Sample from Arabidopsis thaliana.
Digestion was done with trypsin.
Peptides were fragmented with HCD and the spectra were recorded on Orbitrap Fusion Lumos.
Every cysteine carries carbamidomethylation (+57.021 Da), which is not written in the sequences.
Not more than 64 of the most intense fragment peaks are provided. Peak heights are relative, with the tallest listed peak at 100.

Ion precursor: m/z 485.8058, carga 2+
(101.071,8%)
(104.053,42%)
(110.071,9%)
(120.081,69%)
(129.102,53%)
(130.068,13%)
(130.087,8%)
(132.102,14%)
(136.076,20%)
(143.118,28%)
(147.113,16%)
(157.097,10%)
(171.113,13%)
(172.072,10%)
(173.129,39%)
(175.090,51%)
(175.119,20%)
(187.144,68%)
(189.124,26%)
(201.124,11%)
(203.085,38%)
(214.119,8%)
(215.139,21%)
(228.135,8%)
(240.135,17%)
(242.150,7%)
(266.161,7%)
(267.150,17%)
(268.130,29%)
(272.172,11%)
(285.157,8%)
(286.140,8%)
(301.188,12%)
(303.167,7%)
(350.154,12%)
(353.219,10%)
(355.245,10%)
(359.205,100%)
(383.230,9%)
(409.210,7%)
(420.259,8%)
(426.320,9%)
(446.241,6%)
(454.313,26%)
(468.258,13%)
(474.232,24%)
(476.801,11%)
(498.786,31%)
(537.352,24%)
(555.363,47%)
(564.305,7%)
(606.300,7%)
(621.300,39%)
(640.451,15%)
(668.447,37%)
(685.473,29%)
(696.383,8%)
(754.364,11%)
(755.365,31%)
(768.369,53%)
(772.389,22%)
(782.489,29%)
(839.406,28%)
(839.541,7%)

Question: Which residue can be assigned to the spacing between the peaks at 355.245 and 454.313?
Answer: A difference of 99.068 is observed; it matches valine (V), residue mass 99.068.

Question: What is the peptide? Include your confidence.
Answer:
  RVVVTLNGI - 0.99

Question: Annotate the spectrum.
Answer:
* 555.363 = b5
* 668.447 = b6
* 782.489 = b7
* 454.313 = b4
* 189.124 = y2
* 537.352 = b5-H2O
* 640.451 = a6
* 132.102 = y1
* 171.113 = y2-H2O
* 476.801 = precursor-H2O 2+
* 355.245 = b3
* 426.320 = a4
* 286.140 = y3-NH3
* 420.259 = b8 2+
* 285.157 = y3-H2O
* 303.167 = y3
Likely also present: MAFFDPSR, charge 2, m/z 485.73; its peaks: y1 175.119, b2 203.085, b3 350.154, y3 359.205, y4 474.232, y5 621.300, y6 768.369, y7 839.406